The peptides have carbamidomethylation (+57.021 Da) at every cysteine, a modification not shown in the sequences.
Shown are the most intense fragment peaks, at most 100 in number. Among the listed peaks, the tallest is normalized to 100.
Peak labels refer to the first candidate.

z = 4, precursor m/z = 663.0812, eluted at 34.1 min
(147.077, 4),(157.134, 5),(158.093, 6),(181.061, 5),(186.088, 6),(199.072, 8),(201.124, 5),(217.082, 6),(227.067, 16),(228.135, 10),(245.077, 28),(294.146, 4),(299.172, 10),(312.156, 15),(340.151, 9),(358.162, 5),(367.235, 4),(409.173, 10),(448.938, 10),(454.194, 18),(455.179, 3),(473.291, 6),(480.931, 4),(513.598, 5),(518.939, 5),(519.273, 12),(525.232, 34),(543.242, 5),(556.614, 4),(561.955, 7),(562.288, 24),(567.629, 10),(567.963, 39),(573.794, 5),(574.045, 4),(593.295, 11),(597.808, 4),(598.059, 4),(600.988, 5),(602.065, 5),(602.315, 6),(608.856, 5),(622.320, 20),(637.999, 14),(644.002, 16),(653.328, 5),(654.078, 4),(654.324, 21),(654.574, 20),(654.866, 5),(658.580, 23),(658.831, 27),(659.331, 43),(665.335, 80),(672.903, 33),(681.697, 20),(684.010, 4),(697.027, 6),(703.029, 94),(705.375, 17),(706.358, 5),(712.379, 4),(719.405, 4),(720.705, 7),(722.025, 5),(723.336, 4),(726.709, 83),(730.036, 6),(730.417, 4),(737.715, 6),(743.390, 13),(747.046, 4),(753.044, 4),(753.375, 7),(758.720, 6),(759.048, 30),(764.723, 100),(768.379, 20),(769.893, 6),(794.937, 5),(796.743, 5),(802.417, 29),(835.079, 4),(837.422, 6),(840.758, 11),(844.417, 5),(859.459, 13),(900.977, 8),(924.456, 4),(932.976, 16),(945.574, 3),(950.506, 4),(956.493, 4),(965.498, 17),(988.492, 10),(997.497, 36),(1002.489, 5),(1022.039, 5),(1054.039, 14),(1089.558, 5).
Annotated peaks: 158.093 internal NA-CO | 186.088 internal NA | 201.124 internal IS | 217.082 a2 | 227.067 b2-H2O | 228.135 internal IN | 245.077 b2 | 299.172 internal INA | 340.151 b3-H2O | 358.162 b3 | 448.938 y11(3+) | 454.194 b4-H2O | 455.179 b4-NH3 | 473.291 y8(2+) | 525.232 b5-H2O | 543.242 b5 | 573.794 y19(4+) | 574.045 y19(4+)+i | 602.065 y20(4+) | 602.315 y20(4+)+i | 608.856 y10(2+) | 622.320 y15(3+) | 658.580 precursor-H2O(4+) | 658.831 precursor-NH3(4+) | 665.335 y16(3+) | 672.903 y11(2+) | 703.029 y17(3+) | 719.405 y6 | 726.709 y18(3+) | 730.417 y12(2+) | 764.723 y19(3+) | 794.937 y13(2+) | 802.417 y20(3+) | 835.079 b21(3+) | 840.758 y21(3+) | 859.459 y14(2+) | 900.977 y15-CH4SO(2+) | 924.456 y15-NH3(2+) | 932.976 y15(2+) | 945.574 y8 | 965.498 y16-CH4SO(2+) | 988.492 y16-H2O(2+) | 997.497 y16(2+) | 1022.039 y17-CH4SO(2+) | 1054.039 y17(2+) | 1089.558 y18(2+)
Proposed peptides:
* EDINAIEM(ox)EEDKRDLISREISK 99%
Mods: oxidation on M8 | Precursor mass error: -0.2 ppm | Intensity explained: 62% | Cleavages seen: 15 of 21 | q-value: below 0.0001 | Measured neutral mass: 2648.296 Da

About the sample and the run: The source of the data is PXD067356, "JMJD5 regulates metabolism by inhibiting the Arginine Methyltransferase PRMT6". The study covers Homo sapiens and Mus musculus. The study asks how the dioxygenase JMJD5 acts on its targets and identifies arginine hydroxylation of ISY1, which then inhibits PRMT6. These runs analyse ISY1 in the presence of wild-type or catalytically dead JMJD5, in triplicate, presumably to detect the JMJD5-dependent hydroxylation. Recorded for this sample: genotype: JMJD5 catalytically dead mutant. Digested with trypsin. Fragmentation: HCD; instrument: Orbitrap Fusion Lumos.